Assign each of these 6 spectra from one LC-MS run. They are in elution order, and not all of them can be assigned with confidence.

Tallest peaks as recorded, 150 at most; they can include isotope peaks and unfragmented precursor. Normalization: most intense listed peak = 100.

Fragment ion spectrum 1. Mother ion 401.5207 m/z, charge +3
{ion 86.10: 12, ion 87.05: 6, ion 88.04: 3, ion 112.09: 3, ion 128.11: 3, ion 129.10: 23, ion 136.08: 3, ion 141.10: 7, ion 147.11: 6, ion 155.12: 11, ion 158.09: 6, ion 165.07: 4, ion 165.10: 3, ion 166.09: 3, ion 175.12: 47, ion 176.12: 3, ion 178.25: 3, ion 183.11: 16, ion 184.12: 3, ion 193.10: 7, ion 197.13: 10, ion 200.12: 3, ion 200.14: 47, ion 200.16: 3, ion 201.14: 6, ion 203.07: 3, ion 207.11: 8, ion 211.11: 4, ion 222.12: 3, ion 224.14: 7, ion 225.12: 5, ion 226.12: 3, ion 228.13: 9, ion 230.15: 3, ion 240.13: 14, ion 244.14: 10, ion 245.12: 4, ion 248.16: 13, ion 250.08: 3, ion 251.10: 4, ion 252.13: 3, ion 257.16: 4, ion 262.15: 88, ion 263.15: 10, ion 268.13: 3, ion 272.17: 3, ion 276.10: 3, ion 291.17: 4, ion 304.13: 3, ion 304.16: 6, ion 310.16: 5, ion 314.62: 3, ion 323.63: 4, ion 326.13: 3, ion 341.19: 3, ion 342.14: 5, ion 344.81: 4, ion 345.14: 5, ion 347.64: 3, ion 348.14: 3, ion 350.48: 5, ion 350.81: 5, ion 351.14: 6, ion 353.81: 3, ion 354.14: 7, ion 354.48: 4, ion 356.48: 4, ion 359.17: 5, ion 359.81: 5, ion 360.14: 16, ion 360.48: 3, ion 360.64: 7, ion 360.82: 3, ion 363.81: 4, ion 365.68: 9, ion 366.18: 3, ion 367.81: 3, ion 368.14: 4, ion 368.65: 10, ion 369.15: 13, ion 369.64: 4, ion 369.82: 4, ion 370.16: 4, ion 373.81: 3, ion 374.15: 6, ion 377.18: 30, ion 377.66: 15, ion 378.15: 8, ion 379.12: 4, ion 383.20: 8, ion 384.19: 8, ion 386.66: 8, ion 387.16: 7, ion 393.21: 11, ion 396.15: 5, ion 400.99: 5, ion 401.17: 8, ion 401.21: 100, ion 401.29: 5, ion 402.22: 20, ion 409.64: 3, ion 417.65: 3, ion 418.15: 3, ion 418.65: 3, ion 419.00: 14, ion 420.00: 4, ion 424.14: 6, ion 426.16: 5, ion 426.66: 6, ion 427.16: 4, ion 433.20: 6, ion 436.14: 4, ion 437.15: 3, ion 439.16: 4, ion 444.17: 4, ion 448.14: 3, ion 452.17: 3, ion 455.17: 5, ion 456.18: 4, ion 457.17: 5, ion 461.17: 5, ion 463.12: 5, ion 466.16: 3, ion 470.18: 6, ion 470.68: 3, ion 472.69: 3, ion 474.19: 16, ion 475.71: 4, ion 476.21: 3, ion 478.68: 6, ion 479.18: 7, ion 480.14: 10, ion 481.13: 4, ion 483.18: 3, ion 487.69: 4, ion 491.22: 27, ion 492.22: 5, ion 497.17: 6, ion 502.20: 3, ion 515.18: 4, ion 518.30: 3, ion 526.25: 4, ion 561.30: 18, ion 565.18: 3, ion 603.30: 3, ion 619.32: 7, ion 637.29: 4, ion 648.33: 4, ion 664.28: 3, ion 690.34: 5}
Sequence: not identified

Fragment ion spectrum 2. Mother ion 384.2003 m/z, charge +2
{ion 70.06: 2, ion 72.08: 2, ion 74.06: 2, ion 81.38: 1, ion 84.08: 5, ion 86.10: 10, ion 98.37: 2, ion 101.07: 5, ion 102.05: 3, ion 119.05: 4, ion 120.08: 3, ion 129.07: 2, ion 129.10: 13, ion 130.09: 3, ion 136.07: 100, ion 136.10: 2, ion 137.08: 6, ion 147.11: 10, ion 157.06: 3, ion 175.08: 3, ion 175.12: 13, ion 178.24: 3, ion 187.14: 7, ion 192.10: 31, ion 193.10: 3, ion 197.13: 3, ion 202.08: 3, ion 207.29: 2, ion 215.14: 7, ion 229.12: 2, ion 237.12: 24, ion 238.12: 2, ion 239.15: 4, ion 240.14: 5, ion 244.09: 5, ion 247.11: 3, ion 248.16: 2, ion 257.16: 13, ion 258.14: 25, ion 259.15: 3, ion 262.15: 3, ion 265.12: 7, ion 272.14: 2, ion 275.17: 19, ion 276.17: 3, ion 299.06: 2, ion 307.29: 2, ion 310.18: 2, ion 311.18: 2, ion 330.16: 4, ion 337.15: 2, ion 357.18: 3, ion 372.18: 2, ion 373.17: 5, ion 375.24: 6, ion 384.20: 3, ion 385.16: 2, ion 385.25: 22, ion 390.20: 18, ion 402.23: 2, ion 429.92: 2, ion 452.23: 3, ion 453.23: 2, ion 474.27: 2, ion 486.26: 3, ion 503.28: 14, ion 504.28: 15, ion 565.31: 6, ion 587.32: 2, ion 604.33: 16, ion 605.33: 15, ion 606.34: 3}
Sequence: no confident match

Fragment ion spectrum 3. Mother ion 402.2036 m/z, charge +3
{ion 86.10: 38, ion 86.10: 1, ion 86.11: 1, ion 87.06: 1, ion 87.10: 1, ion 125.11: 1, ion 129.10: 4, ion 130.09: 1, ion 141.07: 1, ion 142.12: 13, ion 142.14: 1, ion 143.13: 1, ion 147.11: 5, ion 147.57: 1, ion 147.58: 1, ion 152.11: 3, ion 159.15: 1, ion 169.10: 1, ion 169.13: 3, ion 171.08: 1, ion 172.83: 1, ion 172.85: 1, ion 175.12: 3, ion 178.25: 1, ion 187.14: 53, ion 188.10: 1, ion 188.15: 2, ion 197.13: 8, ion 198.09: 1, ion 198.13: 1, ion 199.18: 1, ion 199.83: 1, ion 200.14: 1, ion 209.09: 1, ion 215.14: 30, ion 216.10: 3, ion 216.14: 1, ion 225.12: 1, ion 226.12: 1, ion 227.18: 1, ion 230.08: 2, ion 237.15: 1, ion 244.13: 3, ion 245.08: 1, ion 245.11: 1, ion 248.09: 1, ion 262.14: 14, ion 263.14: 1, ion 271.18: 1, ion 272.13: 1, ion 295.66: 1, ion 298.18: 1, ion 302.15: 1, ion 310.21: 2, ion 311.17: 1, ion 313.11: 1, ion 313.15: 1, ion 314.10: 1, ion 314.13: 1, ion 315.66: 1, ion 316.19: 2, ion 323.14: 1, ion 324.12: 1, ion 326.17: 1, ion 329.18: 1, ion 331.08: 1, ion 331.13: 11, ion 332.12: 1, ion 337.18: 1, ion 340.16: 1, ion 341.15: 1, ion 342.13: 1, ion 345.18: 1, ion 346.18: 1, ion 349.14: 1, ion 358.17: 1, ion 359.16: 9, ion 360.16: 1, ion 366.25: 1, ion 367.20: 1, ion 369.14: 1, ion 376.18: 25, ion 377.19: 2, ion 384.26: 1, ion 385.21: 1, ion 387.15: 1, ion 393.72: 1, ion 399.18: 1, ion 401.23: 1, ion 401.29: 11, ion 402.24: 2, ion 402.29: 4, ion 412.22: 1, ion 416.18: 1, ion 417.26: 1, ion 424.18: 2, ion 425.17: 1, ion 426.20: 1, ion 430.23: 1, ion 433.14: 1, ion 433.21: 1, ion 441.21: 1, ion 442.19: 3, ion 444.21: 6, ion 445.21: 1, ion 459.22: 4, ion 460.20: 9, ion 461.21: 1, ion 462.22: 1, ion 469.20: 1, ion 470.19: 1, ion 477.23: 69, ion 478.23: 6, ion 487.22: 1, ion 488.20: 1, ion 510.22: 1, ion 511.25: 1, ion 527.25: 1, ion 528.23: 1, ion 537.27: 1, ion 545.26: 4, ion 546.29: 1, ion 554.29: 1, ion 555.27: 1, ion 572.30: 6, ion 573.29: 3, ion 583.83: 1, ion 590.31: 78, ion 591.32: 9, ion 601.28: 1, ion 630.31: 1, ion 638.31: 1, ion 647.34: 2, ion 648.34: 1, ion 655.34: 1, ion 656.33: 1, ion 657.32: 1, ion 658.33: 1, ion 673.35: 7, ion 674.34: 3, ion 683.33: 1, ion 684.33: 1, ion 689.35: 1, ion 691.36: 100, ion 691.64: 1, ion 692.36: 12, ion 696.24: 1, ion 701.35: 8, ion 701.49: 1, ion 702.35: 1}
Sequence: unidentified

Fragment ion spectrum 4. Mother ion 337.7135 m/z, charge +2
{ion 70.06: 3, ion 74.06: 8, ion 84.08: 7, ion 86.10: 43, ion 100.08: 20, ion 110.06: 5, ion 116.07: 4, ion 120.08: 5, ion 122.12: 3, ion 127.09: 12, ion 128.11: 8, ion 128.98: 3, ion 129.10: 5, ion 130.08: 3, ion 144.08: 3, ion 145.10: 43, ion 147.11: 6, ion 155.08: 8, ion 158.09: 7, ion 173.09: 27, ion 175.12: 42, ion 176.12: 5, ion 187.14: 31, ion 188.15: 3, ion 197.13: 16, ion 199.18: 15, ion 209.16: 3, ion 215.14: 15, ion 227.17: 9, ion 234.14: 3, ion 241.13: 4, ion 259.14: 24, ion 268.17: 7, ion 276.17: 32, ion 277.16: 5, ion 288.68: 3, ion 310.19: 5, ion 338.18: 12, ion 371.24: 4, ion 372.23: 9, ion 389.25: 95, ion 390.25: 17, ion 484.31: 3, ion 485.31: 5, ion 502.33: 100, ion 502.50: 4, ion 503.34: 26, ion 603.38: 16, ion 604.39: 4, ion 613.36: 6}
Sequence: no peptide assigned

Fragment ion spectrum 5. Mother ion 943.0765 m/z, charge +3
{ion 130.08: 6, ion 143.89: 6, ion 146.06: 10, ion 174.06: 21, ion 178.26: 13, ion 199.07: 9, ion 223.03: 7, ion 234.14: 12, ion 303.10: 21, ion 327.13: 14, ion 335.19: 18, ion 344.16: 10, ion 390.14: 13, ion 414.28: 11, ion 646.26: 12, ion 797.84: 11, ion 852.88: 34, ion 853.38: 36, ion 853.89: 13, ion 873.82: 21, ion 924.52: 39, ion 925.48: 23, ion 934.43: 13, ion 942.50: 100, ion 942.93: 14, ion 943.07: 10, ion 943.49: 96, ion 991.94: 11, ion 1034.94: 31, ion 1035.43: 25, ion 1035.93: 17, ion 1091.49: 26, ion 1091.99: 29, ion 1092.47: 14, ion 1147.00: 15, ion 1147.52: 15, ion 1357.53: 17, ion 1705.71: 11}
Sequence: no peptide assigned

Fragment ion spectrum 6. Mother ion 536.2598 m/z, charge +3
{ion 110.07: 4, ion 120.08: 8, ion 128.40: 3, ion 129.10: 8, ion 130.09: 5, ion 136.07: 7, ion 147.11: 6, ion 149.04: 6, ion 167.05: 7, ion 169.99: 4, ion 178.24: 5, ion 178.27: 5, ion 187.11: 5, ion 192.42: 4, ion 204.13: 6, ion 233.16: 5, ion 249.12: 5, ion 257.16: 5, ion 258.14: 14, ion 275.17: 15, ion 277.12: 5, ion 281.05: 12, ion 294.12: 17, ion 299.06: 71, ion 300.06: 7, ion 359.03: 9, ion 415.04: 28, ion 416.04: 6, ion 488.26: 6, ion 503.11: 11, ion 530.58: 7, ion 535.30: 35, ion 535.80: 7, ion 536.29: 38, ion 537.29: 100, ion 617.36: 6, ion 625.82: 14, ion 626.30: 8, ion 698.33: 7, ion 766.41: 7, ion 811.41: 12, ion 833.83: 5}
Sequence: no confident match

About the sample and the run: Recorded for this sample: organism: Saccharomyces cerevisiae. The protein sample was treated with trypsin for digestion. Fragmentation type: HCD.